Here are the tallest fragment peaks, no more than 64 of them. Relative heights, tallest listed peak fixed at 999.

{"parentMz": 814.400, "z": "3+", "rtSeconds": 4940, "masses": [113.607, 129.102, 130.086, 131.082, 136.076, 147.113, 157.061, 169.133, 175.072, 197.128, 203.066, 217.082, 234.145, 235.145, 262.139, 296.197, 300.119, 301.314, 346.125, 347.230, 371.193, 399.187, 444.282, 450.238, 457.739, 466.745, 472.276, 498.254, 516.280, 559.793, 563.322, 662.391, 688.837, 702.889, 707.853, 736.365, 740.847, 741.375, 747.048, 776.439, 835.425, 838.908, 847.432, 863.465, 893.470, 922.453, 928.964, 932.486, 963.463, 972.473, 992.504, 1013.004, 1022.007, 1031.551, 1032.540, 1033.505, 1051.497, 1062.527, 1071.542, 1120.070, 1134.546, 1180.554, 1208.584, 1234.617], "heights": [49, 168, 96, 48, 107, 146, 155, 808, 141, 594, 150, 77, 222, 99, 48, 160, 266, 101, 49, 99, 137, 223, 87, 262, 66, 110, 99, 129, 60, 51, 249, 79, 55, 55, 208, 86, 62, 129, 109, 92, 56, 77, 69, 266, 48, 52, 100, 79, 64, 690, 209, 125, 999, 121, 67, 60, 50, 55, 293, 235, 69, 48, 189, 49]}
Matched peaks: 1022.01 -> y18(2+); 169.13 -> int PV-CO; 972.47 -> y17(2+); 197.13 -> int PV; 1071.54 -> y19(2+); 863.47 -> y8; 300.12 -> b3; 450.24 -> y4; 563.32 -> y5; 1120.07 -> y20(2+); 399.19 -> b4; 234.15 -> y2; 992.50 -> y9; 1208.58 -> y11; 129.10 -> y1-H2O; 296.20 -> int PVV; 203.07 -> b2; 147.11 -> y1; 175.07 -> a2; 371.19 -> a4; 498.25 -> b5; 1013.00 -> y18-H2O(2+); 747.05 -> y20(3+); 136.08 -> imm Y; 928.96 -> y16(2+); 347.23 -> y3; 130.09 -> y1-NH3; 776.44 -> y7; 662.39 -> y6; 217.08 -> int SE; 838.91 -> y15-NH3(2+); 847.43 -> y15(2+); 1134.55 -> b10; 963.46 -> y17-H2O(2+); 1033.51 -> b9; 1062.53 -> y19-H2O(2+); 346.13 -> int SEE
Possible peptides:
1. SDPVVSYRETVSEESNVLCLSK, 99%
Matched intensity: 79%; Backbone bonds with an ion: 18 of 21; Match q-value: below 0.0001; Organism: Mus musculus

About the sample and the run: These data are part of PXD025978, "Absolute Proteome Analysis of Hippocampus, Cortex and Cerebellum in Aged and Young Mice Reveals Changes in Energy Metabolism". Sample source (organism): Mus musculus. The sample: strain: C57BL/10J; extract: SDS lysate, MED FASP LysC and trypsin digest. Peptides were generated by digestion with trypsin. Instrument: Q Exactive HF (fragmentation by HCD).